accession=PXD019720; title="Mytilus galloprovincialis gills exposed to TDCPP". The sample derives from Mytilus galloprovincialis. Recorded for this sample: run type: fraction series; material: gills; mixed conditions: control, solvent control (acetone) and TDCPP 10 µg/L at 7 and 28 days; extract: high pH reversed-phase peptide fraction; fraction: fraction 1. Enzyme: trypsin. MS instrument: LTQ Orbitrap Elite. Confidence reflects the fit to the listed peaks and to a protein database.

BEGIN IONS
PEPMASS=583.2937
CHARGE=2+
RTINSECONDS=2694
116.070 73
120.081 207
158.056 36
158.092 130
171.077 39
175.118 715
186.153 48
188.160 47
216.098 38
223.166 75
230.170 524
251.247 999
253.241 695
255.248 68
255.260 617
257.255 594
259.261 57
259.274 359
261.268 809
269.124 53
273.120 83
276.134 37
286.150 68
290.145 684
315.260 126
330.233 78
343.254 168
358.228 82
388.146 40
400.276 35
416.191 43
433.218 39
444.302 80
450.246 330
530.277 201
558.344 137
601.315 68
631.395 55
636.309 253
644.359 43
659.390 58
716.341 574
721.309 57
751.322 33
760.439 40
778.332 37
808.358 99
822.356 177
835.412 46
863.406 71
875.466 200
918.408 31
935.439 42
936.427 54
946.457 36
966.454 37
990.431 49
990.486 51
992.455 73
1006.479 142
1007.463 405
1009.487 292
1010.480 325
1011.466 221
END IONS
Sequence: [TMT6plex]-QGDADFQR
Assignment confidence: very strong
Other candidates: nothing close
Modified residues: a TMT 6/10/11-plex tag on the N-terminus
Chemical formula: C46[13C]4H77N14[15N]O17
Matched intensity: 29%
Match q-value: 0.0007
Organism: Mytilus galloprovincialis
Precursor neutral mass: 1164.573 Da
Residues the ladder does not order: G2-D3
Peak labels:
mz,ion
175.118,y1
450.246,y3
636.309,y5
808.358,y7
358.228,b1
530.277,b3
601.315,b4
716.341,b5
863.406,b6
158.092,y1-NH3
286.150,y2-NH3
433.218,y3-NH3
330.233,a1
835.412,a6
120.081,imm F
230.170,cleaved tag
Probable second peptide in the scan: [TMT6plex]-LTNTTDDR/2 at m/z 582.81, with y2 290.145, b2 444.302, b3 558.344, b4 659.390, y6 721.309, b5 760.439, y7 822.356, b6 875.466, b7 990.486